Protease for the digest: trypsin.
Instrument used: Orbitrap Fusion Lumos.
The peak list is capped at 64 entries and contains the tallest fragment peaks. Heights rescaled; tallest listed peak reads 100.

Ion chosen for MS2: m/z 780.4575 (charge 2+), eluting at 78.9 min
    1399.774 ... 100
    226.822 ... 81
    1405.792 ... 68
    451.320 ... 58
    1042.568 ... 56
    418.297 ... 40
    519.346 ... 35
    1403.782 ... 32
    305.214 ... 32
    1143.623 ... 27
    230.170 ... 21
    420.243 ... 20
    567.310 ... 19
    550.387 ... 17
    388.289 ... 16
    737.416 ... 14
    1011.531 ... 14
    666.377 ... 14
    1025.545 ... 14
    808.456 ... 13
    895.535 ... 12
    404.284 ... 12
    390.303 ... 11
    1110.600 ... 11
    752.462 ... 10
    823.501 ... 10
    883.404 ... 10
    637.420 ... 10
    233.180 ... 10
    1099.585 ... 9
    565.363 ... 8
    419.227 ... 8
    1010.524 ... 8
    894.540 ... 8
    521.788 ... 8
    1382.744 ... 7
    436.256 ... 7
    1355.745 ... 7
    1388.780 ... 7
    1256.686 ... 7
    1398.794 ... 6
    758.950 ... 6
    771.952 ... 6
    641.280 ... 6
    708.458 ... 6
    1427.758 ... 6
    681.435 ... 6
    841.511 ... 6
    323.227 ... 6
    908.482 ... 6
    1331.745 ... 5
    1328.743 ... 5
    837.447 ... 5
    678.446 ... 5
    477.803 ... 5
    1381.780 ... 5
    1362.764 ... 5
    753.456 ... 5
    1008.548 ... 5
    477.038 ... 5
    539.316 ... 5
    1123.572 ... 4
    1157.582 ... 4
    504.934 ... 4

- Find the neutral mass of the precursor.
  The calculation (m/z − 1.00728) × 2 returns 1558.900 Da.

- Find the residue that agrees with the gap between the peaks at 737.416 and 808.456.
  Delta = 71.040; match: alanine (A) (residue mass 71.037).

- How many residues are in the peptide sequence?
  8 residues.

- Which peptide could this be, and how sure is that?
  (+304.21)-DFVAAW(+15.99)VK(+304.21) (90%)

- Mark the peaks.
  y1 451.320 | cleaved tag 305.214 | b1 420.243 | b2 567.310 | y2 550.387 | b4 737.416 | b3 666.377 | b5 808.456 | y3 752.462 | y4 823.501 | b6 1010.524 | y5 894.540 | precursor-NH3++ 771.952 | a2 539.316